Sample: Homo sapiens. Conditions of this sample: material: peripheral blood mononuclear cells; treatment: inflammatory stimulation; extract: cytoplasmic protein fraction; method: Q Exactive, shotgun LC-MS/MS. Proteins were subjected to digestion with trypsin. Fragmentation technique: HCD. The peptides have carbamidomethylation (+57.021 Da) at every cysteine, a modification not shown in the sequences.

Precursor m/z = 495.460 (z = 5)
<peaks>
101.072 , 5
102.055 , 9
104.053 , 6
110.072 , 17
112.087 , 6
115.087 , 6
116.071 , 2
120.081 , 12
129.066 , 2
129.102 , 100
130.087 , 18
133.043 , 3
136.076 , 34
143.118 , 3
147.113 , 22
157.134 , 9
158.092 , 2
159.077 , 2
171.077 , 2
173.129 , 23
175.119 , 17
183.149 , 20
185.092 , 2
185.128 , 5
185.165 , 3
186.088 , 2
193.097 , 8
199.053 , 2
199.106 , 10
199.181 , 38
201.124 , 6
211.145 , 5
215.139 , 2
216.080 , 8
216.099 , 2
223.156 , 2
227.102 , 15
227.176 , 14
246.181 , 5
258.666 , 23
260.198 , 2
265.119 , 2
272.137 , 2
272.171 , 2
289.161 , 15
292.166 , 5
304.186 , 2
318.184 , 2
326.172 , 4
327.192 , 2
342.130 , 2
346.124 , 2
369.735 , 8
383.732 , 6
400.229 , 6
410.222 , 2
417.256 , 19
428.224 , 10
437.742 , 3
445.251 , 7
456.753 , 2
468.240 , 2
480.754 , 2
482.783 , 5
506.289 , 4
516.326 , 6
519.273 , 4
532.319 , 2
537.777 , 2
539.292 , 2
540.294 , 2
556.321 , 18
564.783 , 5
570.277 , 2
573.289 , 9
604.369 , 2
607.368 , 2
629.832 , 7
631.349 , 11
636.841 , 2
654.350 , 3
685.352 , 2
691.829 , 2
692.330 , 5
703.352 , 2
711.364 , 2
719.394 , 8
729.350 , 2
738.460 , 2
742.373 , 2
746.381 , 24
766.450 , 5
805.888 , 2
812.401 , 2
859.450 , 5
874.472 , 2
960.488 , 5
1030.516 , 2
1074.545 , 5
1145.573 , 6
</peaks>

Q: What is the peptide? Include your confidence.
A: RSPSKPLPEVTDEYKN(deam)DVKNR, 99%

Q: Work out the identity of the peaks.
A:
136.076 → Imm-Y
746.381 → y6
258.666 → y4(2+)
417.256 → y3
556.321 → b5
175.119 → y1
289.161 → y2
631.349 → y5
428.224 → b4
102.055 → Imm-E
383.732 → b7(2+)
516.326 → y4
112.087 → Imm-R-NH3
400.229 → y3-NH3
292.166 → y7(3+)
766.450 → b7
519.273 → y8(2+)
326.172 → int. PEV
437.742 → y7(2+)
654.350 → b12(2+)
691.829 → y11(2+)
318.184 → b6-H2O(2+)
738.460 → a7
272.137 → y2-NH3
729.350 → y6-NH3
874.472 → y7
346.124 → int. TDE
539.292 → b5-NH3
805.888 → y13(2+)
158.092 → y1-NH3
327.192 → b6(2+)

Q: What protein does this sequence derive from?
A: Lupus La protein (SSB, P05455), residues 91 to 111.

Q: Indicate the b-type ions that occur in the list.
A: b4, b5, b6, b7 and b12.

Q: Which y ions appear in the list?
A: y1, y2, y3, y4, y5, y6, y7, y8, y11 and y13.